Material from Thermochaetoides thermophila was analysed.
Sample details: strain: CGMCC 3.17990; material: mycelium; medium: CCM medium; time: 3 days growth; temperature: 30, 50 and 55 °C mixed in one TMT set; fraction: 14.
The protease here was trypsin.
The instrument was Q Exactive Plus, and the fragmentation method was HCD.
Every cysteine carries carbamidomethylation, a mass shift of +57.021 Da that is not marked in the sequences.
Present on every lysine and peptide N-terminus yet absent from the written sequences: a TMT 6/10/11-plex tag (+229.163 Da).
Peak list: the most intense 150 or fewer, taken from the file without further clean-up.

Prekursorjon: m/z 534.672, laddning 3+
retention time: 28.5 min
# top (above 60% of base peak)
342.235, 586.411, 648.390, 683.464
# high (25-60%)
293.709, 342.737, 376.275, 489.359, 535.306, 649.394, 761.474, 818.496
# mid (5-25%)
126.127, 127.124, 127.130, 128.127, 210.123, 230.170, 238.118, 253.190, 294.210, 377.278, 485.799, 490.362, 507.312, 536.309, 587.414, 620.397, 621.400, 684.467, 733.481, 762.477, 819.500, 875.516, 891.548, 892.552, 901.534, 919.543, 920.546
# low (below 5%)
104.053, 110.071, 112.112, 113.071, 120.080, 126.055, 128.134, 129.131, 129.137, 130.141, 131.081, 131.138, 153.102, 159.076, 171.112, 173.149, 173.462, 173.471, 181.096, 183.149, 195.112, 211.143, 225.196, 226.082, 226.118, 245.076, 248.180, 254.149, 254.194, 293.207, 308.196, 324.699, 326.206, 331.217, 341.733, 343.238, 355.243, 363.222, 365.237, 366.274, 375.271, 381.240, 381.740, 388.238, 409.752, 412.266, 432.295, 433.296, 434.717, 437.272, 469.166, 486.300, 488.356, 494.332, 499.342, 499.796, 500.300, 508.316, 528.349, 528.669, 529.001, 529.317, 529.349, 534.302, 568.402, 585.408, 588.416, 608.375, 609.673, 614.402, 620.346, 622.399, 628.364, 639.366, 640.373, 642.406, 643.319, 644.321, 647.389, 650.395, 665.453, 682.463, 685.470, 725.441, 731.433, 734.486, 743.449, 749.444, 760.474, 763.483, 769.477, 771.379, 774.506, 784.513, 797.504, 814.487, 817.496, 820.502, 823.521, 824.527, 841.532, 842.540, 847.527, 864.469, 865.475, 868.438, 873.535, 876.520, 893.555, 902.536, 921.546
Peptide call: TGFLIGTPPIK (confident, 99%)
Mods: only the fixed ones; Explained intensity: 81%; Backbone bonds with an ion: 9 of 10; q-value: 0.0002; Source protein: Oligopeptide transporter protein (CTHT_0074600, G0SI59); Organism: Chaetomium thermophilum; Precursor neutral mass: 1600.994 Da; Order not fixed by the main ion series: F3-L4
Ion assignments: 376.275 y(1), 489.359 y(2), 586.411 y(3), 293.709 y(3)++, 683.464 y(4), 342.235 y(4)++, 784.513 y(5), 841.532 y(6), 331.217 b(1), 388.238 b(2), 648.390 b(4), 761.474 b(5), 818.496 b(6), 919.543 b(7), 568.402 y(3)-H2O, 665.453 y(4)-H2O, 823.521 y(6)-H2O, 412.266 y(6)-H2O++, 901.534 b(7)-H2O, 507.312 a(3), 620.397 a(4), 733.481 a(5), 891.548 a(7), 528.669 p-H2O+++, 131.081 int. GT-CO, 159.076 int. GT, 171.112 int. IG, 183.149 int. PI-CO, 195.112 int. PP, 211.143 int. PI, 308.196 int. PPI, 120.080 imm F, 230.170 cleaved tag, 126.127 reporter, 127.124 reporter, 127.130 reporter, 128.127 reporter, 128.134 reporter, 129.131 reporter, 129.137 reporter, 130.141 reporter, 131.138 reporter, 294.210 y(3)++ M+1, 342.737 y(4)++ M+1, 343.238 y(4)++ M+2, 377.278 y(1) M+1, 490.362 y(2) M+1, 508.316 a(3) M+1, 529.001 p-H2O+++ M+1, 587.414 y(3) M+1, 588.416 y(3) M+2, 621.400 a(4) M+1, 622.399 a(4) M+2, 649.394 b(4) M+1, 650.395 b(4) M+2, 684.467 y(4) M+1, 685.470 y(4) M+2, 734.486 a(5) M+1, 762.477 b(5) M+1, 763.483 b(5) M+2, 819.500 b(6) M+1, 820.502 b(6) M+2, 824.527 y(6)-H2O M+1, 842.540 y(6) M+1, 892.552 a(7) M+1, 893.555 a(7) M+2, 902.536 b(7)-H2O M+1, 920.546 b(7) M+1, 921.546 b(7) M+2